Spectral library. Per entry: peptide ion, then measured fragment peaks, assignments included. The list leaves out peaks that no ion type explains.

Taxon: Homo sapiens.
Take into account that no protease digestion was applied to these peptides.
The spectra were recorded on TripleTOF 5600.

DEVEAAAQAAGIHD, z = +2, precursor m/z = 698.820
110.071 | 13 (imm(H))
217.080 | 43 (a2)
245.075 | 100 (b2)
271.104 | 79 (y2)
344.148 | 21 (b3)
384.195 | 10 (y3)
441.208 | 28 (y4)
473.184 | 10 (b4)
512.246 | 29 (y5)
544.223 | 11 (b5)
583.285 | 25 (y6)
615.265 | 17 (b6)
694.309 | 14 (y7-NH3)
711.348 | 17 (y7)
782.383 | 52 (y8)
853.423 | 45 (y9)
924.460 | 56 (y10)
956.430 | 11 (b10)
1053.494 | 31 (y11)
How sure: 0.99